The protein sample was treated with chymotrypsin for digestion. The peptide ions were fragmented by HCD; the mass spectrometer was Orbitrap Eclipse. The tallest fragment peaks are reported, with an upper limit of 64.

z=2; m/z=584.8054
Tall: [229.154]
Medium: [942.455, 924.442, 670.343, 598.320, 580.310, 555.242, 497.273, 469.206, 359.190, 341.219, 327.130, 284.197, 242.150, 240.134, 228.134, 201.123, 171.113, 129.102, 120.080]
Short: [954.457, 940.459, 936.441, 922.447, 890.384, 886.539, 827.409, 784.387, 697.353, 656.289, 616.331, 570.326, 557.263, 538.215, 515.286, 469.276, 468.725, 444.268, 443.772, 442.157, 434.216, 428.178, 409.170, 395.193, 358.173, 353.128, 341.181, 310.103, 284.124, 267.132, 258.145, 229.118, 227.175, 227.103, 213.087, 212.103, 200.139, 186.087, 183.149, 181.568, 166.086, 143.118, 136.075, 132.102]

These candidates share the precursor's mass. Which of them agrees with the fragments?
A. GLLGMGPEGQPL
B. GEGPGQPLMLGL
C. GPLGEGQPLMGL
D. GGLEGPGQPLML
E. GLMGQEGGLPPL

The answer is A.

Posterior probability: 99%
Peak annotations:
- y1, 132.102
- y2, 229.154
- y7, 697.353
- b2, 171.113
- b3, 284.197
- b4, 341.219
- b10, 940.459
- b10-H2O, 922.447
- a2, 143.118
- GPE internal, 284.124